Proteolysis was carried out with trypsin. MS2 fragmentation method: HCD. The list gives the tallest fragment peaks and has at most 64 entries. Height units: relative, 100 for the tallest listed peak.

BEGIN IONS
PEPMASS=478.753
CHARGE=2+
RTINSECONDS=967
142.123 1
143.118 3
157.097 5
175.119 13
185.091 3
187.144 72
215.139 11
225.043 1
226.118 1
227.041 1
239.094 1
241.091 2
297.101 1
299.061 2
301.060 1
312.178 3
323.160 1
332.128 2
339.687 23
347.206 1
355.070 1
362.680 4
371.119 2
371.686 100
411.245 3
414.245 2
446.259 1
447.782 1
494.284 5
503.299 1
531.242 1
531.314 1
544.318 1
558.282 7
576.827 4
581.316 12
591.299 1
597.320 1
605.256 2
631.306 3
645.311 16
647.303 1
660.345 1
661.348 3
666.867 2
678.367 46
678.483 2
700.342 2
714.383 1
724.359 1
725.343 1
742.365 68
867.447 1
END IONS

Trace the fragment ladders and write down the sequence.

The uncharged mass of the precursor at m/z 478.753 (2+) is 955.491 Da.

Starting from water plus a proton (19.018), the y series reads from the C-terminus:
y1 175.119: +156.101 = R
y2 312.178: +137.059 = H
y3 411.245: +99.067 = V
y4 558.282: +147.037 = M(+15.99)
y5 645.311: +87.029 = S
y6 742.365: +97.054 = P
Delta mass, final y ion to intact peptide (MH+): 214.13 = possibly L/I + T (order not shown)

That gives [gap 214.13]PSM(ox)VHR; these steps do not settle the rest.

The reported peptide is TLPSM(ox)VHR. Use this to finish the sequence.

TL weighs 214.132, for the gap of 214.13.
The peptide's calculated mass is 955.491 Da.

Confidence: near certain, 99%
Assignments: y6^2+ = 371.69 | a2 = 187.14 | y6 = 742.37 | y6-CH4SO = 678.37 | y6-CH4SO^2+ = 339.69 | y5 = 645.31 | y1 = 175.12 | y5-CH4SO = 581.32 | b2 = 215.14 | y4 = 558.28 | y4-CH4SO = 494.28 | PS-CO internal = 157.10 | y6-H2O^2+ = 362.68 | y3 = 411.25 | PS internal = 185.09 | y2 = 312.18 | PSM(ox) internal = 332.13 | y6-NH3 = 725.34 | y5^2+ = 323.16 | y6-H2O = 724.36